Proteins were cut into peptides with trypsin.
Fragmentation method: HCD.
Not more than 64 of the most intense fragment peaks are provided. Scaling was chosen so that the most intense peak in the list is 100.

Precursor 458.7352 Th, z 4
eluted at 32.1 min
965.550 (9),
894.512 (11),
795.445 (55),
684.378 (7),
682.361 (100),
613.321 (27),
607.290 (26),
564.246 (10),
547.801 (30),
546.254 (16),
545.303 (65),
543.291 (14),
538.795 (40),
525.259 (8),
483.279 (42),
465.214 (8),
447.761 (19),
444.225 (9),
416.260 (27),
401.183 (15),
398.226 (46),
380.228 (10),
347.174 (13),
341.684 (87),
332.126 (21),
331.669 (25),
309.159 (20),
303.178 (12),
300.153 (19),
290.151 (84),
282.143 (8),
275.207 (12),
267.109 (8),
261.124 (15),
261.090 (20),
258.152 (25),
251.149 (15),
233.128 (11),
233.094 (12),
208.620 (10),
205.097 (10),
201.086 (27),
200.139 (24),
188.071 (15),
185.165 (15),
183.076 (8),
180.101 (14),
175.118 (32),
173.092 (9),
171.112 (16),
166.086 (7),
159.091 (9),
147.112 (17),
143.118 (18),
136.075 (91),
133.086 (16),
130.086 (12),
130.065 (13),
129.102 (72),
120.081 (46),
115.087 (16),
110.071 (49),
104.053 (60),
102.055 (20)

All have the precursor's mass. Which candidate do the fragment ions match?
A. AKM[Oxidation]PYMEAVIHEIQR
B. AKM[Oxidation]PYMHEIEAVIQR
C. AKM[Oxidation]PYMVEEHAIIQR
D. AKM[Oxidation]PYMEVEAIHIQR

Candidate A.

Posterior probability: 99%
What each peak is: 175.118 -> y1 | 303.178 -> y2 | 416.260 -> y3 | 545.303 -> y4 | 682.361 -> y5 | 341.684 -> y5²⁺ | 795.445 -> y6 | 398.226 -> y6²⁺ | 894.512 -> y7 | 447.761 -> y7²⁺ | 965.550 -> y8 | 483.279 -> y8²⁺ | 547.801 -> y9²⁺ | 613.321 -> y10²⁺ | 200.139 -> b2 | 347.174 -> b3 | 444.225 -> b4 | 607.290 -> b5 | 538.795 -> y9-H2O²⁺ | 380.228 -> b4-CH4SO | 543.291 -> b5-CH4SO | 143.118 -> int(AV-CO) | 171.112 -> int(AV) | 173.092 -> int(EA-CO) | 183.076 -> int(EA-H2O) | 201.086 -> int(EA) | 233.094 -> int(ME-CO) | 233.128 -> int(PY-CO) | 251.149 -> int(IH) | 261.090 -> int(ME) | 261.124 -> int(PY) | 267.109 -> int(HE) | 282.143 -> int(EAV-H2O) | 300.153 -> int(EAV) | 332.126 -> int(MEA) | 102.055 -> Imm-E | 104.053 -> Imm-M | 110.071 -> Imm-H | 136.075 -> Imm-Y